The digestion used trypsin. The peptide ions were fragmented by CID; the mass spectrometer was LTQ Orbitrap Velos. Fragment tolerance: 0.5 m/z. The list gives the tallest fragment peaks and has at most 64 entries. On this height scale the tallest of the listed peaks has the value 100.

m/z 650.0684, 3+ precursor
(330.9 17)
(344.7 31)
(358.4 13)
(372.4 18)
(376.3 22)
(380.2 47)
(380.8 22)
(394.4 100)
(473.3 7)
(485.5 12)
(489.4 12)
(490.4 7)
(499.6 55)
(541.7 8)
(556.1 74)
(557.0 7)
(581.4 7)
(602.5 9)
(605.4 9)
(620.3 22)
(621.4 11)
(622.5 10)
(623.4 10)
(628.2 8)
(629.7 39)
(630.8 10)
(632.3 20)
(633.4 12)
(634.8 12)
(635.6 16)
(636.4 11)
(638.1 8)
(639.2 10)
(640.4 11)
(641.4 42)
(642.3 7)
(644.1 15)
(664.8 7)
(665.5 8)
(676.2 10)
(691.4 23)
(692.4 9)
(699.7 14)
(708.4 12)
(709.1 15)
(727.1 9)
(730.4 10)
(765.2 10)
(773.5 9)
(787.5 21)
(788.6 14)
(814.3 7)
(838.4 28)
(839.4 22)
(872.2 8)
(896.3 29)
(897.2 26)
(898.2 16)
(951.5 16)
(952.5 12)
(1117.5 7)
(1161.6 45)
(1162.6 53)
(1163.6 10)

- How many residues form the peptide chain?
  13 residues in total.

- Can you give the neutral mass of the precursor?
  It comes to 1947.183 Da, via (m/z − 1.00728) × 3.

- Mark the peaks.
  {"y5": 620.3, "y6 +A": 691.4, "y7 +F": 838.4, "y8 +L": 951.5, "y10 +PL": 1161.6, "y10^2": 581.4, "b2^2 +[+229.1629]-K[+229.1629]T": 344.7, "b3 +V": 787.5, "b3^2": 394.4, "b5^2 +PL": 499.6, "b6^2 +L": 556.1, "b7^2 +F": 629.7, "b8^2 +A": 664.8, "b9^2 +S": 708.4, "parent-H2O^3": 644.1, "y5 iso1": 621.4, "y6 iso1": 692.4, "b3 iso1": 788.6, "y8 iso1": 952.5}

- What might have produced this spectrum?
  [+229.1629]-K[+229.1629]TVPLLFASMVQR
Probability: 99%

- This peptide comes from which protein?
  Long-chain fatty acid transport protein 4 (Slc27a4, Q91VE0), residues 74 to 86.

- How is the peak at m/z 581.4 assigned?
  It is y10^2 at m/z 581.4: the last 10 residues (PLLFASMVQR), charge 2+.

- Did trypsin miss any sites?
  The count is 1, after K1.

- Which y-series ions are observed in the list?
  y5, y6, y7, y8 and y10.